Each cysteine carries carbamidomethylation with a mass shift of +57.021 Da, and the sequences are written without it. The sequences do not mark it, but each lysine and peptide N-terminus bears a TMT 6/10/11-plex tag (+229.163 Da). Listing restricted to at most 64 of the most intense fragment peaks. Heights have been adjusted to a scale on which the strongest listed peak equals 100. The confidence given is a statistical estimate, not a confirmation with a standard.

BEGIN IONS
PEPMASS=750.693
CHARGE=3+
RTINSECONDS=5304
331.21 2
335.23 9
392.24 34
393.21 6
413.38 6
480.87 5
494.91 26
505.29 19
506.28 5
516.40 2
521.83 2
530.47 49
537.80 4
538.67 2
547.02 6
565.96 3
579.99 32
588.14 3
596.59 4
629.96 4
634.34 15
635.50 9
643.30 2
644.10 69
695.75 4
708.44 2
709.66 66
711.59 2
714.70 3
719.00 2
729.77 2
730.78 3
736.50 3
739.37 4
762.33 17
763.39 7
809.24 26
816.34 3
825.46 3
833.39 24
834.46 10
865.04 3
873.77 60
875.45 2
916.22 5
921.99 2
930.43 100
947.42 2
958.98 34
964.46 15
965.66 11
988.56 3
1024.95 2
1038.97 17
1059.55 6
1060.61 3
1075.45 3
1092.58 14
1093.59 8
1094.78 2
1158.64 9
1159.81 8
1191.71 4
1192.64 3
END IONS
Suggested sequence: HENTNYAVQMAQELGCR
ID confidence: confident
Formula: C90[13C]4H149N28[15N]O31S2 | Matched intensity: 84% | Cleavages seen: 12 of 16 | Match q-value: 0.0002
Ions assigned:
y2+	335.23
y3+	392.24
y3+ iso1	393.21
b5++	413.38
b6++	494.91
y4+	505.29
y4+ iso1	506.28
b7++	530.47
y9-H2O++	537.80
y9++	547.02
b8++	579.99
y5+	634.34
b9++	644.10
b10++	709.66
y6+	762.33
y6+ iso1	763.39
b12++	809.24
b5+	825.46
y7+	833.39
y7+ iso1	834.46
b13++	873.77
b14++	930.43
y8+	964.46
b6+	988.56
b16++	1038.97
b7+	1059.55
b7+ iso1	1060.61
y9+	1092.58
y9+ iso1	1093.59
b8+	1158.64
b8+ iso1	1159.81
y10+	1191.71
y10+ iso1	1192.64

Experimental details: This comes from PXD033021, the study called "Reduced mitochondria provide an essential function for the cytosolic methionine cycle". Derived from Paratrimastix pyriformis. Digested with trypsin. Note that the data were acquired on Orbitrap Fusion with CID fragmentation. Expect fragment mass errors of up to 0.5 m/z.